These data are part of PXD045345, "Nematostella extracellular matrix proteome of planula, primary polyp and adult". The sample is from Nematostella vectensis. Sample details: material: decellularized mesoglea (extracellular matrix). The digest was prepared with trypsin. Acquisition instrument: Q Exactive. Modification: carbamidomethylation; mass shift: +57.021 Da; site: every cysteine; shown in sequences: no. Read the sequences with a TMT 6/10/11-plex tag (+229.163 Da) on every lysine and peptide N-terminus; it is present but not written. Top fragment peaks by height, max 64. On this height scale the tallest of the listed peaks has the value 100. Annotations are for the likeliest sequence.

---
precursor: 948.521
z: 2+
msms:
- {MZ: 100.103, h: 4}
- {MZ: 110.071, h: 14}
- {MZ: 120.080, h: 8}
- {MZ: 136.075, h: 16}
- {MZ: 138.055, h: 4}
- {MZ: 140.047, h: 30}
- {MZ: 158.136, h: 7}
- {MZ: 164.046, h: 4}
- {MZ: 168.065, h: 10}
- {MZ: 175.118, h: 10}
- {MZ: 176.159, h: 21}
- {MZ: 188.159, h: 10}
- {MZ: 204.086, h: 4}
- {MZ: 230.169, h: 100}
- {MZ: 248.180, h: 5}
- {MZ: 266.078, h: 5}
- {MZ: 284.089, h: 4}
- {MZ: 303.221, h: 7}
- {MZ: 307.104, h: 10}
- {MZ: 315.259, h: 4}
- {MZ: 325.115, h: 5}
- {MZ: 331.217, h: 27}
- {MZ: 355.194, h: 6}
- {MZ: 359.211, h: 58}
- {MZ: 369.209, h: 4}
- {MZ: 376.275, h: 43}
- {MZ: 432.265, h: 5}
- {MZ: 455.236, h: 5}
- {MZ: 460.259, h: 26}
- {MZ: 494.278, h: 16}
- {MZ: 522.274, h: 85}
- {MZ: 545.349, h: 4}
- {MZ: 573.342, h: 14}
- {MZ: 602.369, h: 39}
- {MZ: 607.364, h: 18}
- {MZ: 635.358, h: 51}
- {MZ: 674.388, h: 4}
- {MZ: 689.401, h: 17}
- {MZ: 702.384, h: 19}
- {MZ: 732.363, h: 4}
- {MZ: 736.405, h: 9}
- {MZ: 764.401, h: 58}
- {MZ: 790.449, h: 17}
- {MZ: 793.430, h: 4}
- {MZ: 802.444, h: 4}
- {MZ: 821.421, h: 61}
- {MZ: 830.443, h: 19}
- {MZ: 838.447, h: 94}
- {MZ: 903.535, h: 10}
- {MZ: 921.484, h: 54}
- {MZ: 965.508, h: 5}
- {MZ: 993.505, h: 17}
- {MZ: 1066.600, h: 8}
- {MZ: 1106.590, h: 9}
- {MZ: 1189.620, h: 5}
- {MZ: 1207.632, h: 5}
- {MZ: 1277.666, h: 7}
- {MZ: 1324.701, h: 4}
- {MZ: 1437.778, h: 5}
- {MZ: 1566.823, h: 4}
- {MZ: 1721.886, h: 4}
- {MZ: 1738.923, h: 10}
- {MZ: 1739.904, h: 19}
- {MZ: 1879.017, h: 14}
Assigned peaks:
m/z 230.17: intact tag
m/z 376.28: y1
m/z 602.37: y3
m/z 331.22: b1
m/z 460.26: b2
m/z 702.38: b4
m/z 830.44: b5
m/z 993.51: b6
m/z 790.45: y5
m/z 689.40: y4
m/z 136.08: immonium Y
m/z 573.34: b3
m/z 903.54: y6
m/z 1106.59: b7
m/z 1066.60: y7
m/z 303.22: a1
m/z 965.51: a6
m/z 432.27: a2
m/z 1207.63: b8
m/z 1189.62: b8-H2O
m/z 674.39: a4
m/z 545.35: a3
m/z 802.44: a5
Suggested sequence: TELEQYLTSPEK
Certainty: 99%
Lower-ranked matches: nothing close
Modifications: only the fixed ones | Elemental formula: C79[13C]8H140N16[15N]2O28 | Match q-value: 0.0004 | Organism: Nematostella vectensis | Neutral mass: 1895.027 Da